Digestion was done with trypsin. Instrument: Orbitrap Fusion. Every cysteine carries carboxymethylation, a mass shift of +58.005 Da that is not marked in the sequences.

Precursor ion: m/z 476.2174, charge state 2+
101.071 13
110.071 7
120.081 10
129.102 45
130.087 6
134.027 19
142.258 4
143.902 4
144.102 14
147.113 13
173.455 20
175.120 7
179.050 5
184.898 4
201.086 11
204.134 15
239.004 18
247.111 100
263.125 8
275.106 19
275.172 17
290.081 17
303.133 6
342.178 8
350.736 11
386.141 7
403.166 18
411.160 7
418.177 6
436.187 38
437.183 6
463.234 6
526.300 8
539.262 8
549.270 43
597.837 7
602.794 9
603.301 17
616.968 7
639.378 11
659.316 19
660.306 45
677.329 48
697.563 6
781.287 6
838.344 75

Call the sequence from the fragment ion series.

Precursor m/z = 476.2174, charge = 2+, neutral mass = 950.420 Da.

Reading from the C-terminal end, the y series starts at water plus a proton (19.018):
y1 147.113: +128.095 = K
y2 204.134: +57.021 = G
y3 275.172: +71.038 = A
y4 436.187: +161.015 = C(+58.01)
y5 549.270: +113.083 = L/I
y6 677.329: +128.059 = Q
y7 838.344: +161.015 = C(+58.01)
Difference between MH+ and the last y ion: 113.08 = L/I

b series (read from the N-terminus; start 1.007, a proton):
b2 275.106: +274.099 = a mass that would fit C(+58.01) + L/I, or H + H
b3 403.166: +128.060 = Q

Result: LCQLCAGK, 950.420 Da (calculated). The steps do not tell L from I, so the letters chosen there are not shown by the ladders.

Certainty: 0.99
Assignments: 247.11 [a2], 838.34 [y7], 677.33 [y6], 660.31 [y6-NH3], 129.10 [y1-H2O], 549.27 [y5], 436.19 [y4], 275.11 [b2], 403.17 [b3], 275.17 [y3], 290.08 [internal-CQ], 204.13 [y2], 147.11 [y1], 101.07 [immonium Q], 386.14 [b3-NH3], 411.16 [y7-NH3²⁺], 130.09 [y1-NH3], 418.18 [y4-H2O]